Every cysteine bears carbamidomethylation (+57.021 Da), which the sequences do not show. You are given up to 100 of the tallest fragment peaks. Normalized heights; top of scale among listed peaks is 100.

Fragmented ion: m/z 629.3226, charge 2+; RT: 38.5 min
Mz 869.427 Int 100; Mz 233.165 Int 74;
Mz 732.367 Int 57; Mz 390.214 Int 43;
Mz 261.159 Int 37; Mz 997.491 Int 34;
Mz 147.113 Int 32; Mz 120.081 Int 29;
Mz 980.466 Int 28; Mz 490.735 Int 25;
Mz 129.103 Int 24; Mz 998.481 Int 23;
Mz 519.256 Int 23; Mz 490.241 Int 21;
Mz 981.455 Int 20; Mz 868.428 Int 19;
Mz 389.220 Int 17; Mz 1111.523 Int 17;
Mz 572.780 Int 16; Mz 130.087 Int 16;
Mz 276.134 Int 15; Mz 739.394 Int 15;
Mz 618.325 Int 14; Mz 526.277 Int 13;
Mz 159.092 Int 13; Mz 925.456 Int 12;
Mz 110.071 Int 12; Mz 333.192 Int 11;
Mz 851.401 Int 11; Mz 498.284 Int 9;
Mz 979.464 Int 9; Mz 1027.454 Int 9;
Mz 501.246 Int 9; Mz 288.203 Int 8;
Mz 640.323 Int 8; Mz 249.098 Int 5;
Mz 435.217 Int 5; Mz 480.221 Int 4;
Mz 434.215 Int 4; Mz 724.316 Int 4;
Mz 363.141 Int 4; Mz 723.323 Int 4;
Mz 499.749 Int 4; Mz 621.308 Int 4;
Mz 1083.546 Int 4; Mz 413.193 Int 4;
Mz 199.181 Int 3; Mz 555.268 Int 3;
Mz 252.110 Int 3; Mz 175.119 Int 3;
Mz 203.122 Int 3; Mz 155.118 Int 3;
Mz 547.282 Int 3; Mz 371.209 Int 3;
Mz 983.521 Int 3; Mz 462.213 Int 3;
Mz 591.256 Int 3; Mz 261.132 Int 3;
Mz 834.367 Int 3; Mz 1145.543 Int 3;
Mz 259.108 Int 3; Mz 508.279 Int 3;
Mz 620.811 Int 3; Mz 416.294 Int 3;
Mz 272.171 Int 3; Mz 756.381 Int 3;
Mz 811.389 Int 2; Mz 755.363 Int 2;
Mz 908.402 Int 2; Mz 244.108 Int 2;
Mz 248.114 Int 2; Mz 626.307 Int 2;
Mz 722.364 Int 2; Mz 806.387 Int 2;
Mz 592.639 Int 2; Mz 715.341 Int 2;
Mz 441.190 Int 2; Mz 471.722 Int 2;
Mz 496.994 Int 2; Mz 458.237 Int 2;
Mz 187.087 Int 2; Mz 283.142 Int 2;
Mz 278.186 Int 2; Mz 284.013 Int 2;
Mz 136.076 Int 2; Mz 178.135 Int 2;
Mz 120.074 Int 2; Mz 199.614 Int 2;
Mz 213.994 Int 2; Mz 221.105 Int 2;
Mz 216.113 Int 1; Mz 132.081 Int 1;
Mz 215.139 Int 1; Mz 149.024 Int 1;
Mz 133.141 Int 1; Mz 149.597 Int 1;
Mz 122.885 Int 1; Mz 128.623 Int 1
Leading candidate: IFQHNVEGWK
Conf.: 0.99
Calculated mass: 1256.6302 Da
Share of listed intensity explained: 81%
From protein: CMP-N-acetylneuraminate-poly-alpha-2,8-sialyltransferase (ST8SIA4, Q92187)
Taxon: Homo sapiens
Order not shown by the fragments: none
Peak identities: 110.071 = imm. H; 120.081 = imm. F; 129.103 = y1-H2O; 130.087 = y1-NH3; 147.113 = y1; 159.092 = imm. W; 216.113 = internal GW-CO; 233.165 = a2; 244.108 = internal GW; 252.110 = internal HN; 261.159 = b2; 276.134 = internal FQ; 333.192 = y2; 371.209 = b3-H2O; 389.220 = b3; 390.214 = y3; 413.193 = internal FQH; 435.217 = y7++; 480.221 = internal HNVE; 490.241 = y8-H2O++; 490.735 = y8-NH3++; 498.284 = a4; 501.246 = y4-H2O; 519.256 = y4; 526.277 = b4; 572.780 = y9++; 618.325 = y5; 620.811 = precursor-NH3++; 621.308 = precursor-NH3++ M+1; 640.323 = b5; 715.341 = y6-NH3; 722.364 = b6-NH3; 732.367 = y6; 739.394 = b6; 851.401 = b7-NH3; 868.428 = b7; 869.427 = y7; 925.456 = b8; 979.464 = y8-H2O; 980.466 = y8-NH3; 997.491 = y8; 1111.523 = b9

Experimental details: organism=Homo sapiens. Frag. method: HCD.